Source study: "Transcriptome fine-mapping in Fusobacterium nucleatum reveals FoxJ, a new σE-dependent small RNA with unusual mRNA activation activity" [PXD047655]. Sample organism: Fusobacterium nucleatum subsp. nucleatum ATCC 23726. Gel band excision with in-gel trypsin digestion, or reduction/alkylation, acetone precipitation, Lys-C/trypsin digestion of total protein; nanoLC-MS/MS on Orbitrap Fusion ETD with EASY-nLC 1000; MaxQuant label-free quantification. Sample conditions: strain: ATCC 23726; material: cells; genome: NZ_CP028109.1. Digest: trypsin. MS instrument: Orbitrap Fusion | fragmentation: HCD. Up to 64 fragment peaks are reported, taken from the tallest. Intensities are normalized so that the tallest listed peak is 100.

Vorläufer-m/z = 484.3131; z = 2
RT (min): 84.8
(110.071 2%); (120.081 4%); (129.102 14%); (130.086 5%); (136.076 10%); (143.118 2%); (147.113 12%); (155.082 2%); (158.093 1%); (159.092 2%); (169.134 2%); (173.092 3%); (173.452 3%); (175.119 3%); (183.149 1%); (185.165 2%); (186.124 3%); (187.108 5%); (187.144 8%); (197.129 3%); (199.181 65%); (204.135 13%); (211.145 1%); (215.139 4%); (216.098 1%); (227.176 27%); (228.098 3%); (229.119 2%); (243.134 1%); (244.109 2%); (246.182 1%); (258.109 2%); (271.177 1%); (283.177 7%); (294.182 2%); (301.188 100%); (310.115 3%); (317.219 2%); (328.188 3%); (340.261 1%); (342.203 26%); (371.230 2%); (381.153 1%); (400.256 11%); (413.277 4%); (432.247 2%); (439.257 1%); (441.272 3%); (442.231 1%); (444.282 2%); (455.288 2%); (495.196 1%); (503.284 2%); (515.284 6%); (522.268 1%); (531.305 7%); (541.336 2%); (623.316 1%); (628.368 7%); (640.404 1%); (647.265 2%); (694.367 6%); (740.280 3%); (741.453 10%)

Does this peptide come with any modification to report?
No modifications to list.

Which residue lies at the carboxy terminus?
K, that is, lysine.

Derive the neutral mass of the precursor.
With 1.00728 as the proton mass, (m/z − 1.00728) × 2 = 966.612 Da.

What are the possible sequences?
IILIDVPGK, 99%

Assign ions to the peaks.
[(301.188, "y3"), (199.181, "a2"), (227.176, "b2"), (342.203, "LID internal"), (129.102, "y1-H2O"), (204.135, "y2"), (147.113, "y1"), (400.256, "y4"), (741.453, "y7"), (283.177, "y3-H2O"), (628.368, "y6"), (515.284, "y5"), (130.086, "y1-NH3"), (187.108, "y2-NH3"), (197.129, "VP internal"), (328.188, "IDV internal"), (186.124, "y2-H2O"), (441.272, "LIDV internal"), (155.082, "PG internal"), (169.134, "VP-CO internal"), (229.119, "ID internal"), (455.288, "ILID internal"), (371.230, "y7²⁺"), (340.261, "b3")]

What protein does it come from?
FMN-binding domain protein (HMPREF0397_1354, D5RDR9), residues 273 to 281.